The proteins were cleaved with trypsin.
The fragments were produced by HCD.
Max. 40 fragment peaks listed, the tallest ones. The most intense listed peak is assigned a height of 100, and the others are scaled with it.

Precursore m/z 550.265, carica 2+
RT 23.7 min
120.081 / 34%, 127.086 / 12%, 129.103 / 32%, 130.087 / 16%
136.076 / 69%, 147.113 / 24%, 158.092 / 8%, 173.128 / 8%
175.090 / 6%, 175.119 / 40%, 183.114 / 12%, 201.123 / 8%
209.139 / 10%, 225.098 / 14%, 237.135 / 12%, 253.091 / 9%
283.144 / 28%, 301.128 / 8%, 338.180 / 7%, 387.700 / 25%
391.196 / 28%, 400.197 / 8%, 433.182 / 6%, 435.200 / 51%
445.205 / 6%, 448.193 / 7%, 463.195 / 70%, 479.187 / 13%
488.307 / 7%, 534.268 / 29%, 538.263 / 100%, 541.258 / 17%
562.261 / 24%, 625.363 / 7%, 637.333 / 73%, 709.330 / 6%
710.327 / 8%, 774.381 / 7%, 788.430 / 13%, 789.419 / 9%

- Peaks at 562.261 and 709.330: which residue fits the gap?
  Taking the difference yields 147.069, in agreement with phenylalanine (F), residue mass 147.068.

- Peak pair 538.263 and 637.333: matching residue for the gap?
  Measured gap 99.070 versus residue mass 99.068: a match to valine (V).

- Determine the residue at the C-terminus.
  Arginine, written R.

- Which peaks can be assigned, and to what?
  y1 +R (175.12); y3 +SE (391.20); y4 +F (538.26); y5 +V (637.33); y6 +H (774.38); y6(2+) (387.70); b4 (463.20); b5 +V (562.26); b6 +F (709.33); y1-17 (158.09); a2 (183.11); a4 (435.20); a5 (534.27); parent-18(2+) (541.26); internal HV-28 (209.14); internal DH-28 (225.10); internal HV (237.14); internal DH (253.09); immonium F (120.08)

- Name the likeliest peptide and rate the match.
  [Gln->pyro-Glu]-QVDHVFSER
P(correct): 99%